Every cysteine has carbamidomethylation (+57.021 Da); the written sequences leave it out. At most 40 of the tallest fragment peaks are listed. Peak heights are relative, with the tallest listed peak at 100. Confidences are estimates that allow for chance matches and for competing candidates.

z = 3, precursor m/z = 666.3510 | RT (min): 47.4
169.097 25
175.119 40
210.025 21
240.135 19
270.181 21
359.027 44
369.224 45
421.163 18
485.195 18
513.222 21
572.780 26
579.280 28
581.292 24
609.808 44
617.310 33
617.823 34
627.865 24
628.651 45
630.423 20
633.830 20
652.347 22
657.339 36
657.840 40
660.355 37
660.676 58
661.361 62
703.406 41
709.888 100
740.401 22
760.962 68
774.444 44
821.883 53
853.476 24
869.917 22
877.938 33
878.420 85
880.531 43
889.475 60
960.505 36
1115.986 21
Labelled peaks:
369.224	y3+ +PRP
740.401	y7+
661.361	y12++
709.888	y13++ +P
579.280	b5+
572.780	b10++
657.840	b12++ +IG
652.347	y12-H2O++
660.355	p-H2O+++
660.676	p-NH3+++
Proposed peptide: EGKYTPPPHHIGKGEPRP (confidence 90%)
Formula: C90H137N27O25 | Matched intensity: 30% | Bond coverage: 6 of 17 | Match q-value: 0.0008 | Protein's organism: Homo sapiens

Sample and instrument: The study's record names Homo sapiens and Mus musculus. Digest: trypsin. Measured on Q Exactive.